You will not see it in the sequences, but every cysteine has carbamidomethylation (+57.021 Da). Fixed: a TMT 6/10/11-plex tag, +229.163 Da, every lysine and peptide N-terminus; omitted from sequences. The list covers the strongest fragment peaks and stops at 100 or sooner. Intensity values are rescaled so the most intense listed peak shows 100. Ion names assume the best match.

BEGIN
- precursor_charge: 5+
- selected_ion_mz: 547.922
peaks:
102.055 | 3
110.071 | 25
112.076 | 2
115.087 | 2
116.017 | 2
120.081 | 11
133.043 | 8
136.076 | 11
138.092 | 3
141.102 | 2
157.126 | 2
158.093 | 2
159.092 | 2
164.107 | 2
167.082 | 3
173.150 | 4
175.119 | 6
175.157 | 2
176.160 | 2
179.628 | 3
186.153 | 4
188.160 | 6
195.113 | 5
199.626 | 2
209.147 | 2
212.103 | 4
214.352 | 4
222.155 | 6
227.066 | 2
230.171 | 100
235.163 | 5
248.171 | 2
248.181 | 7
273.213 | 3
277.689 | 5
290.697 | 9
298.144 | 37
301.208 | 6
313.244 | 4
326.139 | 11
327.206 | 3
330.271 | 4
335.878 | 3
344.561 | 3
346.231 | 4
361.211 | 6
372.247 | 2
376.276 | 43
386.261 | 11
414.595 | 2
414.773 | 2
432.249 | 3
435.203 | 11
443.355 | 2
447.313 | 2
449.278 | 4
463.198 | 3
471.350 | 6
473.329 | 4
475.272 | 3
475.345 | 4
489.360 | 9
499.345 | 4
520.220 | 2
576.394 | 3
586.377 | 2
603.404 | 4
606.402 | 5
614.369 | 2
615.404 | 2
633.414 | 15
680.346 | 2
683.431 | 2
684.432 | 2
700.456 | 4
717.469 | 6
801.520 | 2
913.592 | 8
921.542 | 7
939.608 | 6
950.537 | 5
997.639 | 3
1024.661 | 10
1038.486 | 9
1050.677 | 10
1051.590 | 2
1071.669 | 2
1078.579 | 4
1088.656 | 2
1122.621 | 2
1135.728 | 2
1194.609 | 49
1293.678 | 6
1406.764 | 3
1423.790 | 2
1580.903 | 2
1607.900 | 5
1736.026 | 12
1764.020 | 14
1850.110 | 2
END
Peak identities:
y1+	376.276
y2+	489.360
y3+	603.404
y4+	700.456
b1+	361.211
b2+	432.249
b4++	475.272
b5+	1078.579
y2-H2O+	471.350
y3-NH3+	586.377
y4-NH3+	683.431
immonium E	102.055
immonium C(cam)	133.043
tag ion	230.171
Rank 1: MACKEDVLKLCPNIK
Estimated confidence: high
Modified residues: only the fixed ones
Share of listed intensity explained: 29%
Bonds covered: 8 of 14
Protein match: Golgi apparatus protein 1 (GLG1, Q92896)
Protein positions: 757-771
Species: Homo sapiens

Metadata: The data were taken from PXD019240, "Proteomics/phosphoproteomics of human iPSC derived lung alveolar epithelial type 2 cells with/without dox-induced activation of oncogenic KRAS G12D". The sample analysed here came from Homo sapiens. The sample: strain: iPSC line with NKX2-1 GFP and SFTPC tdTomato reporters; material: iPSC-derived alveolar epithelial type 2 cells; genotype: doxycycline-inducible KRAS G12D in AAVS1; extract: whole proteome; tmt mix: doxycycline vs vehicle. Protein digestion was performed with trypsin. Spectrometer: Q Exactive HF-X. Charge deconvolution was applied to those fragments whose charge was readable.